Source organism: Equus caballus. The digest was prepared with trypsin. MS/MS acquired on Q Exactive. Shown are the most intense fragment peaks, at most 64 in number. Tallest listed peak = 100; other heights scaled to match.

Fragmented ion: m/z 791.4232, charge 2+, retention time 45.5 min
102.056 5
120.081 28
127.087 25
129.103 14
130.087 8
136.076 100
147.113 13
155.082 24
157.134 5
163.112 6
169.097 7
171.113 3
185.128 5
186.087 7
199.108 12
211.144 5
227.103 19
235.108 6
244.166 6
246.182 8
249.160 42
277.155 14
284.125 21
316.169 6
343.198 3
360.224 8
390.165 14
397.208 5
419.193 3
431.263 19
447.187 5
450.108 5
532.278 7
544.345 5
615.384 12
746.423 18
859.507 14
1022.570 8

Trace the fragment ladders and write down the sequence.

For the precursor at m/z 791.4232 in charge state 2+, the neutral mass is 1580.832 Da.

y ions in order from the C-terminus, measured from water plus a proton (19.018):
y1 147.113: +128.095 = K
y2 246.182: +99.069 = V
y3 360.224: +114.042 = N
y4 431.263: +71.039 = A
y5 544.345: +113.082 = L/I
y6 615.384: +71.039 = A
y7 746.423: +131.039 = M
y8 859.507: +113.084 = L/I
y9 1022.570: +163.063 = Y
The last y ion falls 559.27 short of MH+, which corresponds to a stretch of undetermined residues

Combined: <gap 559.27>YLMALANVK. These steps give only the mass of each gap. Any L could be I.

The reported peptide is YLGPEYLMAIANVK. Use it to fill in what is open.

559.27 = YLGPE (calculated 559.264)
Its calculated mass is 1580.827 Da, and the precursor gives 1580.832.

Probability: 99%
Matched peaks: [(147.113, "y1"), (246.182, "y2"), (360.224, "y3"), (431.263, "y4"), (544.345, "y5"), (615.384, "y6"), (746.423, "y7"), (859.507, "y8"), (1022.570, "y9"), (277.155, "b2"), (129.103, "y1-H2O"), (130.087, "y1-NH3"), (343.198, "y3-NH3"), (316.169, "b3-H2O"), (249.160, "a2"), (127.087, "int GP-CO"), (155.082, "int GP"), (157.134, "int AI-CO"), (171.113, "int LG"), (185.128, "int AI"), (186.087, "int AN"), (199.108, "int PE-CO"), (227.103, "int PE"), (284.125, "int GPE"), (390.165, "int PEY"), (397.208, "int LGPE"), (447.187, "int GPEY"), (102.056, "Imm-E"), (136.076, "Imm-Y")]